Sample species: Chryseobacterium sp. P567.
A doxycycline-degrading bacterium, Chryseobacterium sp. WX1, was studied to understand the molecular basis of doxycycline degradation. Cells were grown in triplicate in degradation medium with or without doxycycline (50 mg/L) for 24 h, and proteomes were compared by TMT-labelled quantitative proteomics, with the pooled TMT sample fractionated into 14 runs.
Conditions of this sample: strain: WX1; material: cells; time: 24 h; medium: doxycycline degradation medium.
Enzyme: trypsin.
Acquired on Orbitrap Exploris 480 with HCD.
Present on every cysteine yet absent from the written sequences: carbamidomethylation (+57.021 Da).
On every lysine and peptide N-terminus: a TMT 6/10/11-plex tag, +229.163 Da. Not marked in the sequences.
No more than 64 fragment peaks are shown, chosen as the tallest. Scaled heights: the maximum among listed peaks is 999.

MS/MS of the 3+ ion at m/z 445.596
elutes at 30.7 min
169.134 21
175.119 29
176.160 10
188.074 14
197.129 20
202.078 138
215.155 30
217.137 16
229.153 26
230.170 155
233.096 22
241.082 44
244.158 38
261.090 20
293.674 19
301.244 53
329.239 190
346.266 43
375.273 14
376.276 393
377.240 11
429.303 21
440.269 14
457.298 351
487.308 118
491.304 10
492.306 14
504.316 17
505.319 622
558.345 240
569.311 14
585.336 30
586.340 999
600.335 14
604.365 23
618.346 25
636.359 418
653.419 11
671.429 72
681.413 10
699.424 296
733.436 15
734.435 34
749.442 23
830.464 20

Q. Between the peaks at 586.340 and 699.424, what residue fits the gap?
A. The spacing of 113.084 matches leucine or isoleucine (L/I), whose residue mass is 113.084.

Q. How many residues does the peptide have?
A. Length: 7 residues.

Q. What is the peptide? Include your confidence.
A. VQELMEK
Est. probability: 99%
Also possible: -

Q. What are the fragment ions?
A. 230.17: intact tag, 233.10: ME-CO internal, 244.16: y2-H2O++, 261.09: ME internal, 301.24: a1, 329.24: b1, 376.28: y1, 429.30: a2, 440.27: b2-NH3, 457.30: b2, 487.31: y2-H2O, 505.32: y2, 558.35: a3, 569.31: b3-NH3, 586.34: b3, 618.35: y3-H2O, 636.36: y3, 671.43: a4, 681.41: b4-H2O, 699.42: b4, 749.44: y4, 830.46: b5

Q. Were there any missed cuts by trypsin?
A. Missed sites: 0.

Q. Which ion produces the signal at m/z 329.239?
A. Ion: b1. m/z: 329.239. Corresponds to the first residue (V), charge 1+.

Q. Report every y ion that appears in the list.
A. y1, y2, y3 and y4.

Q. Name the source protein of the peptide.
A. Pyridoxal phosphate homeostasis protein (EU348_21550, A0A411DT85, Chryseobacterium indologenes), residues 48 to 54; it is shared, with other genes numbering 2.